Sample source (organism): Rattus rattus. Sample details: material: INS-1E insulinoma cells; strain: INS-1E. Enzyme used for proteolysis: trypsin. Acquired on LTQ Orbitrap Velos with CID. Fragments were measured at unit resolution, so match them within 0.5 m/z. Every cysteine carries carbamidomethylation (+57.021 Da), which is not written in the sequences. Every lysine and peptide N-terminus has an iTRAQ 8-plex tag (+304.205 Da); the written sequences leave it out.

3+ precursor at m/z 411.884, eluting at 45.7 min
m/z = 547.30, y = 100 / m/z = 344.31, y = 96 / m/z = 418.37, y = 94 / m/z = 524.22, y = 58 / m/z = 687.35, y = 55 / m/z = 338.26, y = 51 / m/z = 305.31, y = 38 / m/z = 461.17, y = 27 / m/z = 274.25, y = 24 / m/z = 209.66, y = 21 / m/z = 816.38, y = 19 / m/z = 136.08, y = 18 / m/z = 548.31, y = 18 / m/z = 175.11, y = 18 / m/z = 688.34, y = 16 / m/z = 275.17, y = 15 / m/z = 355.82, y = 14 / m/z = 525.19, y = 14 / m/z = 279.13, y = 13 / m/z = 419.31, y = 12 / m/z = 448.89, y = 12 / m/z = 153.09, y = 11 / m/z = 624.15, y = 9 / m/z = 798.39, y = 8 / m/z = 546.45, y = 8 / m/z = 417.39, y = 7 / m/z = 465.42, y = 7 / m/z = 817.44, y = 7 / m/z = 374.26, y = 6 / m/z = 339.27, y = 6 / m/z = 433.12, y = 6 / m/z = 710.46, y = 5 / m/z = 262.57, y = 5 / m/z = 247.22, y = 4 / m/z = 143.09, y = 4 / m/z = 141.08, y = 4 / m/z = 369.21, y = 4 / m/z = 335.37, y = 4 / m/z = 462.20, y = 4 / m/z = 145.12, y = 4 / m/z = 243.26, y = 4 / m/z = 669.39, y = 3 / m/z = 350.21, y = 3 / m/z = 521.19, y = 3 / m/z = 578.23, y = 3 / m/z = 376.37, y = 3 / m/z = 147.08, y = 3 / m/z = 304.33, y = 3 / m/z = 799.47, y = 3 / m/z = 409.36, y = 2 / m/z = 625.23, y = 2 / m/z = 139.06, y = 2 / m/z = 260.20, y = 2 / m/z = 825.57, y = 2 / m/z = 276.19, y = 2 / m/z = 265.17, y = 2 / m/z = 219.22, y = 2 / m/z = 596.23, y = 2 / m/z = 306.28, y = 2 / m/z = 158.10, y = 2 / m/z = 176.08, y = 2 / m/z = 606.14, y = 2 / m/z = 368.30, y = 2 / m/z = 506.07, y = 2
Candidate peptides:
1. IEYDAYR 0.80
2. LEYDAYR 0.20
The sequence fits with Ile and with Leu.
Measured neutral mass: 1232.630 Da
Peaks accounted for, assuming the first: 175.11 y1; 338.26 y2; 524.22 y4; 262.57 y4^2; 687.35 y5; 344.31 y5^2; 816.38 y6; 418.37 b1; 209.66 b1^2; 547.30 b2; 274.25 b2^2; 710.46 b3; 355.82 b3^2; 825.57 b4; 448.89 b5^2; 798.39 y6-18; 136.08 Y immonium; 419.31 b1 M+1; 525.19 y4 M+1; 548.31 b2 M+1; 688.34 y5 M+1; 799.47 y6-18 M+1; 817.44 y6 M+1